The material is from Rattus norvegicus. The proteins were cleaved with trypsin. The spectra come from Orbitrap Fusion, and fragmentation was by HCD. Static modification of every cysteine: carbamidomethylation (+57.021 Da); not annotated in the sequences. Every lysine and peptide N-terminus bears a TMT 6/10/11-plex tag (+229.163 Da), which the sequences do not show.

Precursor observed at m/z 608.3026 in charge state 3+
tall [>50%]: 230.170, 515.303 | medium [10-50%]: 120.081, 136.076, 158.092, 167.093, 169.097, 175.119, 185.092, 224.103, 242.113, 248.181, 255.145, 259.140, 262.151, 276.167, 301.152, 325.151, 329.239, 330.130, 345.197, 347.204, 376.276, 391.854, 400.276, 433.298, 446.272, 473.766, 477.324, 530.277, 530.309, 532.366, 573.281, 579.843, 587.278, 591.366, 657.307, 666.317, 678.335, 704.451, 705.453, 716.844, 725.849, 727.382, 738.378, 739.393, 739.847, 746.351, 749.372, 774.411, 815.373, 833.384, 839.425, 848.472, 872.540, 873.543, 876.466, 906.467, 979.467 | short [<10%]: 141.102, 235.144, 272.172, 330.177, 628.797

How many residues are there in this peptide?
Residues: 14.

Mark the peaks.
{"y1 +R": 175.119, "y2 +P": 272.172, "y5 +GWY": 678.335, "y6 +A": 749.372, "b3 +NAD": 530.277, "b5 +SE": 746.351, "b6 +S": 833.384, "y1-NH3": 158.092, "y2-NH3": 255.145, "b6-H2O": 815.373, "imm Y": 136.076, "tag ion": 230.170}

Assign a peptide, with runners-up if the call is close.
NADSESLQAGWYPR
Assignment confidence: 0.99
Close rivals: none

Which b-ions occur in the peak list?
b3, b5 and b6.

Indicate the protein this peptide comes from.
8-oxo-dGDP phosphatase NUDT18 (Nudt18, Q641Y7), residues 134 to 147.

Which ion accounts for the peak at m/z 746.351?
m/z 746.351 = b5; the first 5 residues (NADSE), charge 1+.

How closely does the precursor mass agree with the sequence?
We calculate m/z 608.3022, so the error is +0.6 ppm.